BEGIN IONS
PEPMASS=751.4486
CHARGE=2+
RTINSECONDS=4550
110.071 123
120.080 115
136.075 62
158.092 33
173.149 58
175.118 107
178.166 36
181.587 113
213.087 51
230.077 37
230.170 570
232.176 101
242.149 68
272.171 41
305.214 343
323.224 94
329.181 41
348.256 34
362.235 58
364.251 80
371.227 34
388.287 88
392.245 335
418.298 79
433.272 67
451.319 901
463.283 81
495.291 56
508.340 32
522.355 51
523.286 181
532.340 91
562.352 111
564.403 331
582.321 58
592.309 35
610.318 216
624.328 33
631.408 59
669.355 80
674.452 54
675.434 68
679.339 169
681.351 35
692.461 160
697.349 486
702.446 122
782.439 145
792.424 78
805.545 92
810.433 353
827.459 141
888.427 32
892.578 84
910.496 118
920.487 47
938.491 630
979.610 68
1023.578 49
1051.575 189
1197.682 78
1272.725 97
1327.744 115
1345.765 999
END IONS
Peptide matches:
- (tmtpro)-SMSSLQIK(tmtpro)	0.99
Calculated mass: 1500.8831 Da | Error: -0.3 ppm
Fragment ions: 451.319 y1 +K(tmtpro); 564.403 y2 +I; 692.461 y3 +Q; 805.545 y4 +L; 892.578 y5 +S; 979.610 y6 +S; 392.245 b1 +(tmtpro)-S; 523.286 b2 +M; 610.318 b3 +S; 697.349 b4 +S; 810.433 b5 +L; 938.491 b6 +Q; 1051.575 b7 +I; 674.452 y3-H2O; 675.434 y3-NH3; 592.309 b3-H2O; 679.339 b4-H2O; 792.424 b5-H2O; 920.487 b6-H2O; 364.251 a1; 495.291 a2; 582.321 a3; 669.355 a4; 782.439 a5; 910.496 a6; 1023.578 a7; 242.149 int(LQ); 329.181 int(SLQ); 305.214 tag ion

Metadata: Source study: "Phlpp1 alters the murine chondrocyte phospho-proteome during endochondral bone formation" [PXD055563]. Species of origin: Mus musculus. Experimental condition: material: chondrocytes; extract: total protein (unenriched); fraction: 03. enzyme=trypsin. Data acquired on Orbitrap Fusion Lumos.